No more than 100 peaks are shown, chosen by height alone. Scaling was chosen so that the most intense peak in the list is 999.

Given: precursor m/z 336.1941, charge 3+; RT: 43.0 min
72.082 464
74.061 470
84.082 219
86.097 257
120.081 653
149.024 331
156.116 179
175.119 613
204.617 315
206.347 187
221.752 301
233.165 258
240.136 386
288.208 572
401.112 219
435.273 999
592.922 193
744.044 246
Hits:
1. EKNVTFIR | strong, 90%
Molecular formula: C45H75N13O13
Calculated mass: 1005.5607 Da
Error: -0.3 ppm
Share of listed intensity explained: 68%
Bond coverage: 3 of 7
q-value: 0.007
Species: Streptococcus pneumoniae
Order not shown by the fragments: E1-T5
Matched peaks: {"72.08": "immonium V", "74.06": "immonium T", "84.08": "immonium K-NH3", "86.10": "immonium L/I", "120.08": "immonium F", "175.12": "y1", "240.14": "b2-H2O", "288.21": "y2", "435.27": "y3"}

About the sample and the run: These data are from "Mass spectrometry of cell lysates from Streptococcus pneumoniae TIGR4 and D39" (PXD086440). The study's record names Streptococcus pneumoniae TIGR4 and Streptococcus pneumoniae D39. The sample: strain: D39; genotype: wild type; material: cell lysate; extract: size-exclusion fractions 4-5, >10 kDa, SDS-PAGE band. Digestion: trypsin. Spectra from Q Exactive HF.